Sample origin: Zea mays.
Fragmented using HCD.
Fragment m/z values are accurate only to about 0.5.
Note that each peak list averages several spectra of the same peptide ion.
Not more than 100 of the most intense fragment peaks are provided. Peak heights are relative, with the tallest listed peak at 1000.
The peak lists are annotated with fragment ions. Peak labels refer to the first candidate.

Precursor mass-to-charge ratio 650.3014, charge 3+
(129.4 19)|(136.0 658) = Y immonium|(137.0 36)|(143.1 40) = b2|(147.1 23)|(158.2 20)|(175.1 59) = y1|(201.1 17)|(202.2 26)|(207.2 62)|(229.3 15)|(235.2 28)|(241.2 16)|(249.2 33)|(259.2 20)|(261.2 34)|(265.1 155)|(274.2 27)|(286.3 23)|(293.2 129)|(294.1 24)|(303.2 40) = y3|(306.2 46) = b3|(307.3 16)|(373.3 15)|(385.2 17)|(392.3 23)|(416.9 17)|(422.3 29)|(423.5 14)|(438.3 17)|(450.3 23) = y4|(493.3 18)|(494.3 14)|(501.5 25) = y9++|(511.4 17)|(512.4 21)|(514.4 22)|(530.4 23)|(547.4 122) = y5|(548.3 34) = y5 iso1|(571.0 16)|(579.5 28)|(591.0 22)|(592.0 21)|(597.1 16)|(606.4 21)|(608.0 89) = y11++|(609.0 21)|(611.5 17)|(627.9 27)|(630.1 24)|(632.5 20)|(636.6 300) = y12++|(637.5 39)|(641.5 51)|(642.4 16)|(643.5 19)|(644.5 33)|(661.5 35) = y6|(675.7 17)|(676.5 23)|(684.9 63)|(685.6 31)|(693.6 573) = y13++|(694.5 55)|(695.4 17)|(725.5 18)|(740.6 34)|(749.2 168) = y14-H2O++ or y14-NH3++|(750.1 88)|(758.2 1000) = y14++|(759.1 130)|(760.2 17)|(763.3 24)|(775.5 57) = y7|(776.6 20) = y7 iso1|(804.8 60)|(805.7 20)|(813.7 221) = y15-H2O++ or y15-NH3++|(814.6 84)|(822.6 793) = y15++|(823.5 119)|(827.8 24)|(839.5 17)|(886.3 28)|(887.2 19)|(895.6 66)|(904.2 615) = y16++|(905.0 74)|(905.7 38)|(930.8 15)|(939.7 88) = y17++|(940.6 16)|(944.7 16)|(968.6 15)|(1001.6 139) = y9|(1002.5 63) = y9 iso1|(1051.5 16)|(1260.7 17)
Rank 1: AAYEENGGRPENNPFGAR [0.99]
Modifications: none | Elemental formula: C82H121N27O29 | Matched intensity: 67% | Residues the ladder does not order: G8-R9, P10-E11, G16-A17